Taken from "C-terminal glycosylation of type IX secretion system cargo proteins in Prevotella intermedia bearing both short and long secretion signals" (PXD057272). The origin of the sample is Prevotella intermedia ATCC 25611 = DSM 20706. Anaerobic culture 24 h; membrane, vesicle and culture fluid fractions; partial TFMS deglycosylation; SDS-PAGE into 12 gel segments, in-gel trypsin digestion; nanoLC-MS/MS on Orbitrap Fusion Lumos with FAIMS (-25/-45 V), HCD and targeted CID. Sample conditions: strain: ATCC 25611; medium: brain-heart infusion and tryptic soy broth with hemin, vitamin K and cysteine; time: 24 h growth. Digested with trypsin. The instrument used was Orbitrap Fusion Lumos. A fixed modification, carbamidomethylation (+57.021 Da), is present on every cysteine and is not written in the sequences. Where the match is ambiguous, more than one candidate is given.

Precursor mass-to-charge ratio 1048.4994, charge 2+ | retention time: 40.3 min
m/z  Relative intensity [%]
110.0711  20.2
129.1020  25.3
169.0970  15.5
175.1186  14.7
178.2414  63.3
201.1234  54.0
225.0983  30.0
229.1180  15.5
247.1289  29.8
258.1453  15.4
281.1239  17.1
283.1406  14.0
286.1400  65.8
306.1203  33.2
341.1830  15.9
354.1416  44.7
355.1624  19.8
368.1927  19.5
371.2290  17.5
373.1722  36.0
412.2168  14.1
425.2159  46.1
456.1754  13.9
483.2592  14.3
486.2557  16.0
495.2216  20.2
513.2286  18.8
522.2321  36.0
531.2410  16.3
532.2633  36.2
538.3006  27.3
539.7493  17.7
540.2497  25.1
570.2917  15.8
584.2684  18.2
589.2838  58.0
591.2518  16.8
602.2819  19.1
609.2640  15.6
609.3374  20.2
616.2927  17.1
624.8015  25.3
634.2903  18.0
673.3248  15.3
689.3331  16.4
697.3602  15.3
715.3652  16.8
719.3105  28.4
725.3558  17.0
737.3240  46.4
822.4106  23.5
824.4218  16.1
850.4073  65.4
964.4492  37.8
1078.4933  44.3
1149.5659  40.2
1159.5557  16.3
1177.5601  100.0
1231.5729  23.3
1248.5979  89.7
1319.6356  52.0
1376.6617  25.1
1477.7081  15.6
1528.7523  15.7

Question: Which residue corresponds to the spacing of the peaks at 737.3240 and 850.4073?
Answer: The difference is 113.0833, which corresponds to leucine or isoleucine (L/I), residue mass 113.0841.

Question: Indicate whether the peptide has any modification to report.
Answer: None.

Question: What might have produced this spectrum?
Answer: {"HSEPASQINNVAAGTSLGDLD": 0.99}

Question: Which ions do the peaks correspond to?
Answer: 110.0711 is H immonium | 169.0970 is PA internal | 201.1234 is SL internal | 225.0983 is b2 | 229.1180 is y2-H2O | 247.1289 is y2 | 258.1453 is SLG internal | 286.1400 is LGD internal | 354.1416 is b3 | 373.1722 is SLGD internal | 522.2321 is b5 | 531.2410 is b10-NH3^2+ | 532.2633 is y5 | 539.7493 is b10^2+ | 589.2838 is b11^2+ | 591.2518 is b6-H2O | 609.2640 is b6 | 616.2927 is b12-NH3^2+ | 624.8015 is b12^2+ | 719.3105 is b7-H2O | 737.3240 is b7 | 822.4106 is a8 | 850.4073 is b8 | 964.4492 is b9 | 1078.4933 is b10 | 1149.5659 is a11 | 1159.5557 is b11-H2O | 1177.5601 is b11 | 1231.5729 is b12-NH3 | 1248.5979 is b12 | 1319.6356 is b13 | 1376.6617 is b14 | 1477.7081 is b15

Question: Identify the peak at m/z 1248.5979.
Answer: The ion at m/z 1248.5979 is b12, corresponding to the first 12 residues (HSEPASQINNVA), charge 1+.

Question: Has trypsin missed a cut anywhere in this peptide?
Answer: Count: 0.